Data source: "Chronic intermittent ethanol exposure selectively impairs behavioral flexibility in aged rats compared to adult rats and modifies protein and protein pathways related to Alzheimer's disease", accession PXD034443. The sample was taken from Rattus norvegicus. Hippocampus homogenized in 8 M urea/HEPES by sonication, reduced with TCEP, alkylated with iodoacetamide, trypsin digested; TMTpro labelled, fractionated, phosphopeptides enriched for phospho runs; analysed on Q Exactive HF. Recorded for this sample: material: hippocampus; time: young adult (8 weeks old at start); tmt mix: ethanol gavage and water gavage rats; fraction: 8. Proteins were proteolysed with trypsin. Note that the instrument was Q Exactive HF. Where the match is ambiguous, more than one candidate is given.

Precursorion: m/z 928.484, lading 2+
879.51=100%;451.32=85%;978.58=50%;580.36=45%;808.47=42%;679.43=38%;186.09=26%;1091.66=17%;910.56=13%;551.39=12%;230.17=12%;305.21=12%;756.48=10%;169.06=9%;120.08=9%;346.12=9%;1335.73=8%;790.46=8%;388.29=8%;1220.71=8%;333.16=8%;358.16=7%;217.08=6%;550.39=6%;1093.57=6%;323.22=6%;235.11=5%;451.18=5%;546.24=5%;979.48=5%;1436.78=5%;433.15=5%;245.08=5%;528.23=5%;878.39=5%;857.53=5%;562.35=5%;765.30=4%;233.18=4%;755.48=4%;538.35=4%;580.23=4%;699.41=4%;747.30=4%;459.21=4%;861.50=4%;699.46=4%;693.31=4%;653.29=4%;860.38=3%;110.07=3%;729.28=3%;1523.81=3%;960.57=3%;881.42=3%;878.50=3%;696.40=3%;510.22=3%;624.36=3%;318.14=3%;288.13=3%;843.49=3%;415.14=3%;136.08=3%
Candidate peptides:
1. GQFSTDELVAEVEK(tmtpro) - confident, 99%
Modifications: a TMTpro tag on K14; Formula: C75[13C]7H131N17[15N]2O29; Explained intensity: 78%; Bonds covered: 12 of 13; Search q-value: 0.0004; Observed mass: 1854.953 Da
Labelled peaks:
879.51=100% y5;451.32=85% y1;978.58=50% y6;580.36=45% y2;808.47=42% y4;679.43=38% y3;186.09=26% b2;1091.66=17% y7;910.56=13% unassigned;551.39=12% unassigned;230.17=12% unassigned;305.21=12% intact tag;756.48=10% unassigned;169.06=9% b2-NH3;120.08=9% imm. F;346.12=9% int(TDE);1335.73=8% y9;790.46=8% y4-H2O;388.29=8% unassigned;1220.71=8% y8;333.16=8% b3;358.16=7% int(DEL);217.08=6% int(TD);550.39=6% unassigned;1093.57=6% unassigned;323.22=6% unassigned;235.11=5% int(FS);451.18=5% int(FSTD);546.24=5% unassigned;979.48=5% unassigned;1436.78=5% y10;433.15=5% int(STDE);245.08=5% int(DE);528.23=5% unassigned;878.39=5% b8;857.53=5% unassigned;562.35=5% y2-H2O;765.30=4% b7;233.18=4% unassigned;755.48=4% unassigned;538.35=4% unassigned;580.23=4% unassigned;699.41=4% unassigned;747.30=4% b7-H2O;459.21=4% int(TDEL);861.50=4% y5-H2O;699.46=4% unassigned;693.31=4% unassigned;653.29=4% unassigned;860.38=3% b8-H2O;110.07=3% unassigned;729.28=3% unassigned;1523.81=3% y11;960.57=3% y6-H2O;881.42=3% unassigned;878.50=3% unassigned;696.40=3% unassigned;510.22=3% unassigned;624.36=3% unassigned;318.14=3% unassigned;288.13=3% unassigned;843.49=3% unassigned;415.14=3% unassigned;136.08=3% unassigned